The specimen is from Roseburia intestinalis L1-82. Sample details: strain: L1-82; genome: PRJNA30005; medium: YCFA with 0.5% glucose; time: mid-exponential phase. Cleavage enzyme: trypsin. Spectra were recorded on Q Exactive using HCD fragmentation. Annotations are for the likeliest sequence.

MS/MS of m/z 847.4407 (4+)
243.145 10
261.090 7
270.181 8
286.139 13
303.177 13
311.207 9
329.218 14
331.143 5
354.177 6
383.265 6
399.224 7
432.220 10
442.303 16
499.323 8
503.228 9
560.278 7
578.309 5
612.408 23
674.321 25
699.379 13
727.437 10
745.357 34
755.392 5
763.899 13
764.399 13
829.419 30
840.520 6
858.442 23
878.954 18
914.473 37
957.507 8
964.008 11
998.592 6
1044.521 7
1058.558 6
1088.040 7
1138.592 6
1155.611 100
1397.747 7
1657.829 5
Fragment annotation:
- y3 +GAR, 303.18
- y4 +E, 432.22
- y5 +Q, 560.28
- y6 +N, 674.32
- y7 +A, 745.36
- y8 +I, 858.44
- y9 +V, 957.51
- y10 +T, 1058.56
- y11 +P, 1155.61
- y11^2, 578.31
- y14 +GGK, 1397.75
- y14^2, 699.38
- y15^2 +E, 763.90
- y16 +M, 1657.83
- y16^2, 829.42
- y17^2 +V, 878.95
- y18^2 +A, 914.47
- y19^2 +V, 964.01
- b3 +SKI, 329.22
- b4 +I, 442.30
- b5 +G, 499.32
- b6 +I, 612.41
- b7 +D, 727.44
- b8 +L, 840.52
- b10 +GT, 998.59
- y11-NH3, 1138.59
- y15-NH3^2, 755.39
- b3-H2O, 311.21
- internal GGK, 243.15
- internal ME, 261.09
- internal VAV, 270.18
- internal GID, 286.14
- internal C(+57.02)VA, 331.14
- internal IGID, 399.22
- y15^2 M+1, 764.40
Ranked matches:
1. SKIIGIDLGTTNSC(+57.02)VAVMEGGKPTVIANQEGAR, probability 0.99
Modifications: carbamidomethylation on C14
Theoretical neutral mass: 3385.7334 Da
Precursor error: +0.1 ppm
Cleavages seen: 22 of 32
Source protein: Chaperone protein DnaK (dnaK, C7GAI2)
Location: 2-34
Order not shown by the fragments: S1-I3, G9-T10, T11-C14, G20-K22, G31-R33